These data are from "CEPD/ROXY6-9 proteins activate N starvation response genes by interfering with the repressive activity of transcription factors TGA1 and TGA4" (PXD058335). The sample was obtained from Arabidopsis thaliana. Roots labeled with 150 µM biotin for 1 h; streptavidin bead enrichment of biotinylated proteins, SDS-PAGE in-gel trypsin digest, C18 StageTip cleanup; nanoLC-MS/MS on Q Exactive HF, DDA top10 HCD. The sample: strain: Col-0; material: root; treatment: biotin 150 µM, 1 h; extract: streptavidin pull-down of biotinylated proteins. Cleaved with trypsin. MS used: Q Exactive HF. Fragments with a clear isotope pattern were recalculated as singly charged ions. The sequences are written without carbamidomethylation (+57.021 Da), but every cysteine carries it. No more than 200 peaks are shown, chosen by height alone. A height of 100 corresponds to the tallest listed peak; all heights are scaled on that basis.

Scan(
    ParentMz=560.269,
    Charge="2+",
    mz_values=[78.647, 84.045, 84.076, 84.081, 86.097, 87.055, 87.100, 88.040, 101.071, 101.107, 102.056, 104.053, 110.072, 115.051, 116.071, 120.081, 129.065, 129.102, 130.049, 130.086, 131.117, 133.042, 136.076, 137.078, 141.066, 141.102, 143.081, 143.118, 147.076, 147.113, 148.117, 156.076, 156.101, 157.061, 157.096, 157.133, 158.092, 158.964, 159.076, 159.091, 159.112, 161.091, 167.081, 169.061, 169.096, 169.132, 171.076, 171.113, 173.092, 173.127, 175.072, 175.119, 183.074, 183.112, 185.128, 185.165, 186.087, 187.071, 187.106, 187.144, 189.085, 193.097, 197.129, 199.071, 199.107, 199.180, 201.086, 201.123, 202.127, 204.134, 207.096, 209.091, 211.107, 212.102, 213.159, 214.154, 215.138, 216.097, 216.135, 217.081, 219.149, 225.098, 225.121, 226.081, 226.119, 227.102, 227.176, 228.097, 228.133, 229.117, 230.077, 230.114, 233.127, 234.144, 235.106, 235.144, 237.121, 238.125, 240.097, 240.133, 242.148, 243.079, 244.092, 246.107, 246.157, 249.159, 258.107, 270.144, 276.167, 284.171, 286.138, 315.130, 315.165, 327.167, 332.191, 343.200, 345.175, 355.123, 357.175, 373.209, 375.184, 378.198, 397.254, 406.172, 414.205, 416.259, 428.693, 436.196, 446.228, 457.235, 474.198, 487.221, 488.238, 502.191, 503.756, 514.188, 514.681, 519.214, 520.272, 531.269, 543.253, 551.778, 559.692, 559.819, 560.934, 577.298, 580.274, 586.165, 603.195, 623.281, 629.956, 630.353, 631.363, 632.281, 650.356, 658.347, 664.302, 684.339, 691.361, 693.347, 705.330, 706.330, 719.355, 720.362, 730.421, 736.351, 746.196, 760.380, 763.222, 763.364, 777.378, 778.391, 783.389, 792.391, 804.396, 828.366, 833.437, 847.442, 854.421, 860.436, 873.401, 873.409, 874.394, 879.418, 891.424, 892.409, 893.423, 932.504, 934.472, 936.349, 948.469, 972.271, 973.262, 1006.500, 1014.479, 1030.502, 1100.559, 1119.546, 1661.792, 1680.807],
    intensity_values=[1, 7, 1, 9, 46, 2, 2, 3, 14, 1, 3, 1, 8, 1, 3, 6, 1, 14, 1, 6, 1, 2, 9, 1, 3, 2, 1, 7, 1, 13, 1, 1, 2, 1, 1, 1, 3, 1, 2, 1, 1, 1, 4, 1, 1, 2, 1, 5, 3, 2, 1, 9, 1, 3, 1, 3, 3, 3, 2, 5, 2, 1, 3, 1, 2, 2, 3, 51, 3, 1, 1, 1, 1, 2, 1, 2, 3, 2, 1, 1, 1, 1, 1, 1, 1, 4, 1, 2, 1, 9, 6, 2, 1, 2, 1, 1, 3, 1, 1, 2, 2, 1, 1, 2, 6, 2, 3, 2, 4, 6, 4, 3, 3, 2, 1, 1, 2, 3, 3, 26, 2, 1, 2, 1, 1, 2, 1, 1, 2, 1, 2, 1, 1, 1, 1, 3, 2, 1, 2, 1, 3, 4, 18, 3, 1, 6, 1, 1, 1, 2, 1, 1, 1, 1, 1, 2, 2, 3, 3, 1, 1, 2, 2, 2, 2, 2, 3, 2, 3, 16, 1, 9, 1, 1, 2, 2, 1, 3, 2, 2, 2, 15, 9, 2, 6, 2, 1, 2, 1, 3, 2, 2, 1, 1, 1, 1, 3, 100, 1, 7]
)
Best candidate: DIQGEGFPEK
ID confidence: 99%
Molecular formula: C49H74N12O18; Calculated monoisotopic mass: 1118.5244 Da; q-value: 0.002; Measured neutral mass: 1118.523 Da
Annotation: 84.045 imm. E-H2O, 84.081 imm. K-NH3, 86.097 imm. L/I, 87.100 imm. L/I iso1, 88.040 a(1), 101.071 imm. Q, 101.107 imm. K, 102.056 imm. E, 120.081 imm. F, 129.102 y(1)-H2O, 130.086 y(1)-NH3, 147.113 y(1), 148.117 y(1) iso1, 201.123 a(2), 202.127 a(2) iso1, 211.107 b(2)-H2O, 226.081 int. GEG-H2O, 229.117 b(2), 244.092 int. GEG, 315.130 int. QGE, 357.175 b(3), 373.209 y(3), 414.205 b(4), 520.272 y(4), 577.298 y(5), 706.330 y(6), 763.364 y(7), 873.409 y(8)-H2O, 874.394 y(8)-NH3, 891.424 y(8)